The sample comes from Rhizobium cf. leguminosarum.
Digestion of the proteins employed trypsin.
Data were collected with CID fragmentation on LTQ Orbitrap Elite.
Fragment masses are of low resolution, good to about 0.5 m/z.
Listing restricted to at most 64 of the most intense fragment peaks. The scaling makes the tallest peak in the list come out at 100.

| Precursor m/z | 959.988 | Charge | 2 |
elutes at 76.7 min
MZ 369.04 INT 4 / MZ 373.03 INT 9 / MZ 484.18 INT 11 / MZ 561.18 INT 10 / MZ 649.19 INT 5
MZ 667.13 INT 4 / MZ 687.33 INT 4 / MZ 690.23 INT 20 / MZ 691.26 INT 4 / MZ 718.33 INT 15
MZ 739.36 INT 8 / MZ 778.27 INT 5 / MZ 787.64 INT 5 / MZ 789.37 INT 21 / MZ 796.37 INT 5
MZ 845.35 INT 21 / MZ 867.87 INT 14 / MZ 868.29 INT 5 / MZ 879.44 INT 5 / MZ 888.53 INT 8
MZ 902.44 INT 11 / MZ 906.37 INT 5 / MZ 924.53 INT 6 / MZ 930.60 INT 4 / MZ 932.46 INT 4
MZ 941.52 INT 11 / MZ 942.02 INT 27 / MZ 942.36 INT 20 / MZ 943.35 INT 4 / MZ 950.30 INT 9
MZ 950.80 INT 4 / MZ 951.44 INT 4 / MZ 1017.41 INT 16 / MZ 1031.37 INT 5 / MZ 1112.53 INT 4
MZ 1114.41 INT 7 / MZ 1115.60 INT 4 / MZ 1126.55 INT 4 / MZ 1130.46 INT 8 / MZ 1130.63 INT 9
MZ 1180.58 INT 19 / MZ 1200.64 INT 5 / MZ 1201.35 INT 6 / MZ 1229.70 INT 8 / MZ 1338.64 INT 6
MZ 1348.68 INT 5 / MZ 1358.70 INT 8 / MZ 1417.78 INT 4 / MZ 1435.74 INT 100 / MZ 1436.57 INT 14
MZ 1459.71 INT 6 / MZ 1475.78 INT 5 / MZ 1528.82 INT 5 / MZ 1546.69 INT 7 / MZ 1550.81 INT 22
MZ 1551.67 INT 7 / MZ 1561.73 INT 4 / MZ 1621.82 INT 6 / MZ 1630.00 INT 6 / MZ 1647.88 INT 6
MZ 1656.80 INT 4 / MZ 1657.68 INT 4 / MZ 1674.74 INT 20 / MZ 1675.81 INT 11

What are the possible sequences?
  ALLADPSAYEVVETSTPR (prob. 99%)

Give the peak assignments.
{"b4": 369.04, "y3": 373.03, "b5": 484.18, "y5": 561.18, "y6": 690.23, "y6 isotope": 691.26, "y13^2+": 718.33, "b8": 739.36, "y7": 789.37, "y16^2+": 867.87, "y8": 888.53, "b9": 902.44, "y17^2+": 924.53, "y9": 1017.41, "b10": 1031.37, "b11-18": 1112.53, "b11": 1130.63, "y10": 1180.58, "b12": 1229.70, "y12": 1338.64, "b13": 1358.70, "y13-18": 1417.78, "y13": 1435.74, "y13 isotope": 1436.57, "b14": 1459.71, "b15-18": 1528.82, "b15": 1546.69, "y14": 1550.81, "y14 isotope": 1551.67, "y15": 1621.82, "b16": 1647.88}

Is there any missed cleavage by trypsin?
Missed sites: 0.